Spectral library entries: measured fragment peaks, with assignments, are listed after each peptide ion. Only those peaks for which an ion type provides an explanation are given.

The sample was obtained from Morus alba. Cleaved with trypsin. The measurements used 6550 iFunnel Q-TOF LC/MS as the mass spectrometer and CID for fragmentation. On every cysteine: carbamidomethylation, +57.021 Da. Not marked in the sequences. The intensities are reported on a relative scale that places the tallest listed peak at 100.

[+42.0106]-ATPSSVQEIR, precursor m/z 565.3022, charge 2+
915.49: 31.1 y8
818.43: 20.1 y7
731.41: 10.0 y6
556.29: 59.7 prec-H2O++
545.30: 16.5 y4
508.78: 34.1 y9++
499.76: 21.6 y9-H2O++
458.25: 100.0 y8++
449.24: 9.8 y8-H2O++
417.24: 10.0 y3
288.21: 13.2 y2
215.10: 33.3 b2
197.09: 9.2 b2-H2O
187.11: 9.5 a2
175.12: 24.0 y1
101.07: 8.4 imm Q
86.10: 57.5 imm L/I
74.06: 56.2 imm T
70.07: 31.4 imm P
Confidence: 90%

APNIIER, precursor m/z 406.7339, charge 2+
644.37: 65.2 y5
530.32: 14.4 y4
417.24: 23.9 y3
398.22: 33.3 prec-NH3++
396.22: 19.7 b4
371.21: 100.0 y6++
169.10: 24.2 b2
86.10: 21.0 imm L/I
84.04: 53.4 imm E-H2O
70.06: 79.0 imm P
Confidence: 95%

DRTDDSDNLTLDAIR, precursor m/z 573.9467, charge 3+
1032.41: 8.3 b9
919.33: 22.4 b8
805.29: 15.9 b7
688.39: 21.4 y6
603.23: 10.7 b5
587.35: 24.8 y5
568.27: 27.1 prec-H2O+++ iso1
567.94: 17.6 prec-H2O+++
567.23: 7.0 b10++
474.26: 22.2 y4
460.17: 28.9 b8++
419.14: 9.9 internal TDDS
403.15: 7.1 b7++
359.24: 18.4 y3
87.05: 10.4 imm N
86.10: 100.0 imm L/I
74.06: 15.2 imm T
Confidence: 99%

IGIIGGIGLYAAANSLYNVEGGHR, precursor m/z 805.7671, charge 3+
1316.62: 8.1 y12
1245.58: 8.4 y11
1151.58: 11.0 y23++
1114.50: 6.0 y10-NH3
1067.05: 21.3 y21++ iso1
1066.55: 14.3 y21++
1010.01: 36.2 y20++
981.49: 20.0 y19++
953.47: 9.9 y18++ iso1
952.97: 5.7 y18++
931.44: 11.9 y8
896.94: 20.5 y17++ iso1
896.44: 10.1 y17++
811.38: 8.1 y15++
729.85: 6.8 y14++
658.81: 7.7 y12++
623.29: 6.3 y11++
511.33: 22.9 b6
466.22: 6.0 y8++
454.30: 14.5 b5
426.22: 13.3 y4
397.27: 16.9 b4
341.22: 9.6 internal GIIG
284.19: 28.9 b3
256.20: 6.2 a3
229.12: 10.6 internal VE
175.12: 8.4 y1
171.11: 36.3 b2
136.07: 9.2 imm Y
110.07: 5.8 imm H
87.10: 8.1 imm L/I iso1
86.10: 100.0 imm L/I
72.08: 7.3 imm V
Confidence: 99%